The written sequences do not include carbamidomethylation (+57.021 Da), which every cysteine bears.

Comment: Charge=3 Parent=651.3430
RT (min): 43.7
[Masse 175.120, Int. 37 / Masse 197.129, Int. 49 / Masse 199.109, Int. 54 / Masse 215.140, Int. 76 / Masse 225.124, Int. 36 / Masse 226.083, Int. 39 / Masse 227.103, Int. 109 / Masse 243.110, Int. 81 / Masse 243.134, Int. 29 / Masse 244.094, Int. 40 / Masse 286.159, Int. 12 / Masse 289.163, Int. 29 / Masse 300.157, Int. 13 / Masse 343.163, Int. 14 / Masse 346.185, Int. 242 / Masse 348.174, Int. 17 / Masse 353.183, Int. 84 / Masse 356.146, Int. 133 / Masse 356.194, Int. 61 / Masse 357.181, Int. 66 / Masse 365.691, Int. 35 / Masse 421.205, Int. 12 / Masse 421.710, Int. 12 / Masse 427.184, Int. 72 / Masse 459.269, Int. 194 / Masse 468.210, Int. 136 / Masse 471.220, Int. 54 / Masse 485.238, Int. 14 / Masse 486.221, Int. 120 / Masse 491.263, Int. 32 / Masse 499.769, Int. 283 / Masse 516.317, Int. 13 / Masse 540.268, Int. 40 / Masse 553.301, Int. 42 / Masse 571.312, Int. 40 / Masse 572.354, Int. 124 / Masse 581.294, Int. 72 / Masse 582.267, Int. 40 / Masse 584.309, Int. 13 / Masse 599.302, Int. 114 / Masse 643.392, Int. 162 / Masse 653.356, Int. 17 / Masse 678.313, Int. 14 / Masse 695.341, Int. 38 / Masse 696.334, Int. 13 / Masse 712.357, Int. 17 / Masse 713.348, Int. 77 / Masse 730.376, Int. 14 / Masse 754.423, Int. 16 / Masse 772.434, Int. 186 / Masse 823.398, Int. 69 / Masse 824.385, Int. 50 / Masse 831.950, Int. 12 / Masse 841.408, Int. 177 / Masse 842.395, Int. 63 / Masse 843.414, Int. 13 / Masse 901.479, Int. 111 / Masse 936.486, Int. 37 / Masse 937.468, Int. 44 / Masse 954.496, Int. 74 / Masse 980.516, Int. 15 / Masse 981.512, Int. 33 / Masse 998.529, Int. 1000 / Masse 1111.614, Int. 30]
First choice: EIQDINQLPEEALLGNR (confidence 0.99)
Molecular formula: C83H138N24O30
Explained intensity: 89%
Cleavages seen: 14 of 16
Protein match: snRNA-activating protein complex subunit 4 (SNAPC4, Q5SXM2)
Residues: 241-257
Species: Homo sapiens
Fragment annotation:
m/z 175.120: y1
m/z 199.109: internal PE-28
m/z 215.140: a2
m/z 225.124: b2-18
m/z 227.103: internal PE
m/z 243.110: internal NQ
m/z 243.134: b2
m/z 244.094: internal QD
m/z 289.163: y2
m/z 343.163: internal DIN
m/z 346.185: y3
m/z 353.183: b3-18
m/z 356.146: internal PEE
m/z 356.194: internal INQ
m/z 427.184: internal PEEA
m/z 459.269: y4
m/z 468.210: b4-18
m/z 471.220: internal QDIN
m/z 486.221: b4
m/z 499.769: y9^2
m/z 540.268: internal PEEAL
m/z 571.312: a5
m/z 572.354: y5
m/z 581.294: b5-18
m/z 599.302: b5
m/z 643.392: y6
m/z 653.356: internal PEEALL
m/z 695.341: b6-18
m/z 713.348: b6
m/z 754.423: y7-18
m/z 772.434: y7
m/z 823.398: b7-18
m/z 824.385: b7-17
m/z 841.408: b7
m/z 901.479: y8
m/z 936.486: b8-18
m/z 937.468: b8-17
m/z 954.496: b8
m/z 980.516: y9-18
m/z 981.512: y9-17
m/z 998.529: y9
m/z 1111.614: y10

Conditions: The sample derives from Homo sapiens. Protease: trypsin. Fragment ions were generated by HCD.